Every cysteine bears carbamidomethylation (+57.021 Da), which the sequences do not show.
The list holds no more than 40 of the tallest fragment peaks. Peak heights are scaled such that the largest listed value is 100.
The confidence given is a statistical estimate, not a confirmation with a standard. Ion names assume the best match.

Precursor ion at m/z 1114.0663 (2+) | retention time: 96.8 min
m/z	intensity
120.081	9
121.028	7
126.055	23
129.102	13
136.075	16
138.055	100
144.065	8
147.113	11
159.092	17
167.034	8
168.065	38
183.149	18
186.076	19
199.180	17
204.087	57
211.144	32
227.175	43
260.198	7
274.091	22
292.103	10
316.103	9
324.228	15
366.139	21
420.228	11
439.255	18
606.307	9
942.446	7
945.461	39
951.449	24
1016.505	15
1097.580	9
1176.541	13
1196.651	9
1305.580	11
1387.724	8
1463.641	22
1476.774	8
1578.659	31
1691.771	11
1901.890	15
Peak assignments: 147.113 (y1 +K); 260.198 (y2 +L); 420.228 (y3 +C); 606.307 (y4 +W); 945.461 (y7 +PNQ); 1016.505 (y8 +A); 1176.541 (y9 +C); 1305.580 (y10 +E); 1463.641 (y12 +GT); 1578.659 (y13 +D); 1691.771 (y14 +L); 1901.890 (y16 +PL); 951.449 (y16(2+)); 227.175 (b2 +LL); 129.102 (y1-18); 942.446 (y16-18(2+)); 199.180 (a2); 324.228 (int. PLL); 439.255 (int. PLLD); 159.092 (Imm-W)
Suggested sequence: LLVPLLDGTECAPNQWCLK
Probability correct: 0.99
Also possible: none
Modified residues: only the fixed ones; Chemical formula: C99H159N25O29S2; Mass error: +0.2 ppm; Share of listed intensity explained: 45%; Bond coverage: 13 of 18; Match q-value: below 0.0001; Species: Dicentrarchus labrax; Precursor neutral mass: 2226.118 Da; Order not shown by the fragments: P4-L5, G8-T9, P13-Q15

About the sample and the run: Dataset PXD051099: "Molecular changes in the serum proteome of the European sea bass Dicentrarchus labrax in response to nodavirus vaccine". The sample was taken from Dicentrarchus labrax. The sample: material: blood serum. Protease used: trypsin. These spectra were measured on Orbitrap Exploris 480.